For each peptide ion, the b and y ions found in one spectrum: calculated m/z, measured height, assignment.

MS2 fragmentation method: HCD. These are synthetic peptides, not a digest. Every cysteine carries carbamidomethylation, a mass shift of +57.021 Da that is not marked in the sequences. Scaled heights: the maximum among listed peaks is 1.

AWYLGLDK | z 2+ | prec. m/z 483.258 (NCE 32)
708.3926,1.00 <y6>
258.1237,0.74 <b2>
432.2453,0.61 <y4>
545.3293,0.42 <y5>
262.1397,0.38 <y2>
147.1128,0.11 <y1>
375.2238,0.11 <y3>
421.1870,0.05 <b3>
894.4720,0.04 <y7>
447.7396,0.01 <y7^2>

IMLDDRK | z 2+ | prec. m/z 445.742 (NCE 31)
646.3519,1.00 <y5>
777.3923,0.57 <y6>
418.2408,0.34 <y3>
533.2678,0.26 <y4>
389.1998,0.19 <y6^2>
245.1318,0.18 <b2>
303.2139,0.12 <y2>
323.6796,0.08 <y5^2>
147.1128,0.04 <y1>
473.2428,0.01 <b4>

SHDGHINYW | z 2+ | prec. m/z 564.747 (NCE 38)
534.2055,1.00 <b5>
381.1699,0.64 <b7^2>
225.0982,0.56 <b2>
205.0972,0.43 <y1>
761.3325,0.29 <b7>
647.2896,0.28 <b6>
267.6064,0.20 <b5^2>
368.1605,0.18 <y2>
340.1252,0.16 <b3>
324.1484,0.15 <b6^2>
397.1466,0.11 <b4>
924.3959,0.04 <b8>

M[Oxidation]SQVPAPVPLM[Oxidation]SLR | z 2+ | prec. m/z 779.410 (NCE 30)
1096.6183,1.00 <y10>
363.1333,0.55 <b3>
462.2017,0.29 <b4>
928.5284,0.15 <y8>
732.4073,0.13 <y6>
235.0747,0.10 <b2>
1195.6868,0.07 <y11>
548.8128,0.03 <y10^2>
464.7679,0.03 <y8^2>
999.5656,0.03 <y9>
175.1190,0.02 <y1>
826.4128,0.02 <b8>
630.2916,0.01 <b6>
559.2545,0.01 <b5>
598.3470,0.01 <y11^2>
375.2350,0.01 <y3>

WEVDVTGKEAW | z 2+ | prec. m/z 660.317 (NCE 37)
316.1292,1.00 <b2>
205.0972,0.35 <y1>
590.2933,0.30 <y5>
691.3409,0.28 <y6>
533.2719,0.18 <y4>
530.2245,0.12 <b4>
905.4363,0.12 <y8>
276.1343,0.10 <y2>
790.4094,0.09 <y7>
1004.5048,0.09 <y9>
1133.5474,0.03 <y10>
1115.5367,0.03 <b10>
1044.4996,0.03 <b9>
629.2930,0.03 <b5>
405.1768,0.01 <y3>

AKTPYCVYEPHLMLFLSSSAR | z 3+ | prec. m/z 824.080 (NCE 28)
1085.5266,1.00 <y18^2>
200.1394,0.65 <b2>
301.1870,0.46 <b3>
679.8661,0.40 <y12^2>
767.4046,0.38 <y7>
1358.7250,0.32 <y12>
1011.5292,0.32 <y9>
955.4686,0.29 <y16^2>
1136.0504,0.21 <y19^2>
507.2521,0.17 <y5>
175.1190,0.16 <y1>
795.8758,0.16 <b13^2>
1037.0002,0.15 <y17^2>
1124.6133,0.14 <y10>
825.9191,0.14 <y14^2>
730.3556,0.14 <b12^2>
620.3362,0.13 <y6>

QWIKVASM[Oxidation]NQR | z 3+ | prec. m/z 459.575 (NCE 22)
475.2478,1.00 <y8^2>
531.7899,0.90 <y9^2>
417.2205,0.28 <y3>
651.2879,0.24 <y5>
326.1476,0.19 <y5^2>
411.2003,0.19 <y7^2>
624.8295,0.16 <y10^2>
564.2559,0.10 <y4>
722.3250,0.10 <y6>
361.6661,0.08 <y6^2>
821.3934,0.07 <y7>
282.6316,0.06 <y4^2>
175.1190,0.06 <y1>
315.1452,0.05 <b2>
303.1775,0.04 <y2>

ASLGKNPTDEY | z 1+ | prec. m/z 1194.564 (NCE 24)
571.3198,1.00 <b6>
1013.4898,0.42 <b10>
884.4472,0.36 <b9>
457.2769,0.31 <b5>
738.2941,0.29 <y6>
624.2512,0.25 <y5>
923.4105,0.16 <y8>
1036.4945,0.10 <y9>
769.4203,0.10 <b8>
866.3890,0.08 <y7>
329.1819,0.06 <b4>
668.3726,0.03 <b7>
1123.5266,0.02 <y10>
527.1984,0.01 <y4>
272.1605,0.01 <b3>
426.1507,0.01 <y3>
311.1237,0.01 <y2>

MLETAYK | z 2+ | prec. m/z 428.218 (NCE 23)
611.3035,1.00 <y5>
724.3876,0.61 <y6>
245.1318,0.35 <b2>
482.2609,0.13 <y4>
310.1761,0.05 <y2>
147.1128,0.04 <y1>
374.1744,0.04 <b3>
362.6974,0.04 <y6^2>
381.2133,0.03 <y3>
546.2592,0.01 <b5>
475.2221,0.01 <b4>
709.3225,0.01 <b6>

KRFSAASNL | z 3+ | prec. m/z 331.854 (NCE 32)
590.3409,1.00 <b5>
661.3780,0.62 <b6>
132.1019,0.55 <y1>
295.6741,0.39 <b5^2>
331.1927,0.30 <b6^2>
519.3038,0.20 <b4>
285.2033,0.15 <b2>
431.7301,0.13 <b8^2>
374.7086,0.12 <b7^2>
748.4100,0.09 <b7>
260.1555,0.06 <b4^2>

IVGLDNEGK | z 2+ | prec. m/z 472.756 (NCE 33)
732.3522,1.00 <y7>
213.1598,0.29 <b2>
831.4207,0.24 <y8>
147.1128,0.23 <y1>
562.2467,0.12 <y5>
447.2198,0.11 <y4>
204.1343,0.11 <y2>
270.1812,0.08 <b3>
333.1768,0.08 <y3>
416.2140,0.06 <y8^2>
675.3308,0.05 <y6>

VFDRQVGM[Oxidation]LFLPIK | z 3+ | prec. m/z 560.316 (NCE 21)
716.9027,1.00 <y12^2>
790.4369,0.59 <y13^2>
617.4021,0.26 <y5>
475.2317,0.26 <b8^2>
730.4861,0.24 <y6>
247.1441,0.15 <b2>
934.5430,0.14 <y8>
531.7737,0.13 <b9^2>
357.2496,0.12 <y3>
470.3337,0.10 <y4>
745.3992,0.09 <b6>
802.4206,0.08 <b7>
949.4560,0.07 <b8>
877.5215,0.07 <y7>
439.2644,0.06 <y7^2>
401.7140,0.06 <b7^2>
646.3307,0.06 <b5>
467.7751,0.06 <y8^2>
605.3079,0.06 <b10^2>
659.3892,0.06 <y11^2>
373.2032,0.06 <b6^2>
661.8499,0.06 <b11^2>
518.2722,0.04 <b4>
323.6690,0.03 <b5^2>
147.1128,0.03 <y1>
517.3094,0.03 <y9^2>
365.7467,0.02 <y6^2>
1062.5400,0.02 <b9>
710.3763,0.02 <b12^2>
362.1711,0.02 <b3>
766.9183,0.02 <b13^2>
260.1969,0.01 <y2>

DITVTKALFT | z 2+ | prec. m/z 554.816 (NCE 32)
680.3978,1.00 <y6>
229.1183,0.89 <b2>
880.5139,0.76 <y8>
120.0655,0.56 <y1>
330.1660,0.43 <b3>
267.1339,0.40 <y2>
842.4982,0.39 <b8>
779.4662,0.37 <y7>
729.4141,0.36 <b7>
579.3501,0.27 <y5>
530.2820,0.09 <b5>
429.2344,0.08 <b4>
989.5666,0.05 <b9>
658.3770,0.03 <b6>
451.2551,0.03 <y4>
440.7606,0.02 <y8^2>